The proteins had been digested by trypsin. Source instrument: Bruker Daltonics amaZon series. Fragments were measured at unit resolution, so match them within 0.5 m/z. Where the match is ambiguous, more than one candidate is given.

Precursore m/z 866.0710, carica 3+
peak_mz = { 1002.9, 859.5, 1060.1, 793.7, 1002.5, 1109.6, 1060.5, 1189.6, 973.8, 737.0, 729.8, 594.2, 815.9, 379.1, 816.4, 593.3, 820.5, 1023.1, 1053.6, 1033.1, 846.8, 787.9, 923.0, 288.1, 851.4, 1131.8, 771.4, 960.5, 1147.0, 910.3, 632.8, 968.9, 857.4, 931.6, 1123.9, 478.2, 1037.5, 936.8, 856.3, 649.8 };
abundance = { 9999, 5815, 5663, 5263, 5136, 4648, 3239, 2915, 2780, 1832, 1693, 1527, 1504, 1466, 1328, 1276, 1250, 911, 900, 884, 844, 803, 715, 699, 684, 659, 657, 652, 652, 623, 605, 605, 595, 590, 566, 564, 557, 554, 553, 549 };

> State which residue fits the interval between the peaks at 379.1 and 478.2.
That is a gap of 99.1, so it matches valine (V) (residue mass 99.1).

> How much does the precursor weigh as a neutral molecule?
2595.191 Da = 3 × (m/z − 1.00728).

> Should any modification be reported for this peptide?
Yes, the peptide is modified: carbamidomethylation on C3.

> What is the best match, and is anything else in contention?
FAC[Carbamidomethyl]VDGPEFDGHQVNFDELMLR 0.99

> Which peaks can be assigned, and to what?
288.1 = y2, 379.1 = b3, 478.2 = b4, 593.3 = b5, 632.8 = y10²⁺, 649.8 = y16³⁺, 729.8 = y12²⁺, 771.4 = b14-H2O²⁺, 793.7 = y20³⁺, 973.8 = y16²⁺, 1002.9 = y17²⁺, 1033.1 = b18²⁺, 1037.5 = y8, 1060.1 = y18²⁺, 1109.6 = y19²⁺, 1189.6 = y20²⁺